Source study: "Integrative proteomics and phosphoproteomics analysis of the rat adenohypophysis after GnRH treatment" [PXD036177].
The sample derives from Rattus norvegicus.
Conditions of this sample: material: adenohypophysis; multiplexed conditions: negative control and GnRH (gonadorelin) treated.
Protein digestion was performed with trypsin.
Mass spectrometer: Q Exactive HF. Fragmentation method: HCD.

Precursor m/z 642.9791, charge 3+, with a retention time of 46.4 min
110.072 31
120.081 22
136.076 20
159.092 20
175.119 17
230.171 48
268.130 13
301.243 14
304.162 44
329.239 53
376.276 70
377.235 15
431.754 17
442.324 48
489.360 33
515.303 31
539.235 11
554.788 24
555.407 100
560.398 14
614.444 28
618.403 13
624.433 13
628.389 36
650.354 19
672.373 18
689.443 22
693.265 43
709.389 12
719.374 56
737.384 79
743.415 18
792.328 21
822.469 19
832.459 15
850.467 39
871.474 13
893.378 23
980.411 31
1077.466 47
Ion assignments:
- 175.12: y1
- 304.16: y2
- 693.27: y5
- 792.33: y6
- 893.38: y7
- 980.41: y8
- 1077.47: y9
- 539.24: y9(2+)
- 377.24: b1
- 650.35: b3
- 737.38: b4
- 850.47: b5
- 719.37: b4-H2O
- 832.46: b5-H2O
- 709.39: a4
- 822.47: a5
- 120.08: F immonium
- 159.09: W immonium
- 230.17: cleaved tag
First choice: (+229.16)-FWSSLPSTVC(+57.02)NDER, probability 99%
Elemental formula: C81[13C]4H128N21[15N]O27S
Precursor error: +0.5 ppm
Intensity explained: 48%
Bond coverage: 10 of 13
From protein: Glypican 4 (Gpc4, Q642B0)
Residues: 399-412
Stretches of unproven order: W2-S3, C10-D12